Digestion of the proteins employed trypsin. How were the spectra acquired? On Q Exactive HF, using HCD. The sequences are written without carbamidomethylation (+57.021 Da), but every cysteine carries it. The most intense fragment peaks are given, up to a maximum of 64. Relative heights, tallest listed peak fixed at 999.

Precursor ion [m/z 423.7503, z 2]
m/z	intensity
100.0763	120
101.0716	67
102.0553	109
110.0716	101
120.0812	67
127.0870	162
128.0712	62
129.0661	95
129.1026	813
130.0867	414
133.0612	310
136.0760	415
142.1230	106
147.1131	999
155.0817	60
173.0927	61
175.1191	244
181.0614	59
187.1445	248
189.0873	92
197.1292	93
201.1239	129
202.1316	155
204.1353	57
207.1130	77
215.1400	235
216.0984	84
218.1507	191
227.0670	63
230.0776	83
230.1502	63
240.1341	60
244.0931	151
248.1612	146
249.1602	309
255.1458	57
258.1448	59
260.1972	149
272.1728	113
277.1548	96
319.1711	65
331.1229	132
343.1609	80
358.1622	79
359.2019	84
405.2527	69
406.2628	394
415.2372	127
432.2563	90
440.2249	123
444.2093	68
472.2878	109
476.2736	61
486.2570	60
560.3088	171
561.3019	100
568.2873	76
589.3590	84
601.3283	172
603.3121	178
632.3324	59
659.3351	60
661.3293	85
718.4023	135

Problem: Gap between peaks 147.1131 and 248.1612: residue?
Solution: Gap of 101.0481 observed, consistent with residue mass 101.0477 for threonine (T).

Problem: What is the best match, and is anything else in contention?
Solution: KELDITK (prob. 99%)

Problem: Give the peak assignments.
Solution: {"147.1131": "y1 +K", "248.1612": "y2 +T", "476.2736": "y4 +DI", "589.3590": "y5 +L", "718.4023": "y6 +E", "258.1448": "b2 +KE", "486.2570": "b4 +LD", "129.1026": "y1-H2O", "130.0867": "y1-NH3", "240.1341": "b2-H2O", "230.1502": "a2", "415.2372": "p-NH3++", "358.1622": "int. ELD", "102.0553": "imm. E"}